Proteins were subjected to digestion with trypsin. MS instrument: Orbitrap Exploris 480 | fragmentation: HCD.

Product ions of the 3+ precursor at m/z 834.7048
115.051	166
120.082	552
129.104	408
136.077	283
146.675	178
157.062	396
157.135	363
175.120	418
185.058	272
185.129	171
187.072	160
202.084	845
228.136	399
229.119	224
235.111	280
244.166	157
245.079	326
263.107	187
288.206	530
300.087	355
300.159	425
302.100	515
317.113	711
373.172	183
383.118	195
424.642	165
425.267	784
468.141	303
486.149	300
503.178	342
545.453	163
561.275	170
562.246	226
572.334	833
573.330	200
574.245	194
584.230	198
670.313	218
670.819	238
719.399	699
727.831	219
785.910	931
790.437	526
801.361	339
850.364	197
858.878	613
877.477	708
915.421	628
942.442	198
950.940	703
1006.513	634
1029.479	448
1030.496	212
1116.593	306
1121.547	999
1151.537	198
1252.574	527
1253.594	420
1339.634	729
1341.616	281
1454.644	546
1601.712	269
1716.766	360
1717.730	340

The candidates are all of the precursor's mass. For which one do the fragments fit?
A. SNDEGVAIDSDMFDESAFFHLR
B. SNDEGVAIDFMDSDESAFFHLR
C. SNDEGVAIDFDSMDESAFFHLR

The answer is C, SNDEGVAIDFDSMDESAFFHLR. Compare the matched b and y ions: 19 for A, 21 for B and 24 for C.

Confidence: 99%
Peak assignments: 120.082 imm. F, 157.135 int. AI-CO, 175.120 y1, 185.058 b2-NH3, 185.129 int. AI, 187.072 int. EG, 202.084 b2, 228.136 int. GVA, 229.119 int. ID, 235.111 int. DF-CO, 245.079 int. DE, 263.107 int. DF, 288.206 y2, 300.087 b3-NH3, 300.159 int. AID, 302.100 int. DEG, 317.113 b3, 425.267 y3, 486.149 b5-NH3, 503.178 b5, 561.275 y9++, 572.334 y4, 584.230 b6-H2O, 670.313 y11++, 670.819 y11++ M+1, 719.399 y5, 727.831 y12++, 790.437 y6, 801.361 y13++, 850.364 y14-NH3++, 858.878 y14++, 877.477 y7, 915.421 y15++, 942.442 y16-NH3++, 950.940 y16++, 1006.513 y8, 1121.547 y9, 1252.574 y10, 1339.634 y11, 1454.644 y12, 1601.712 y13, 1716.766 y14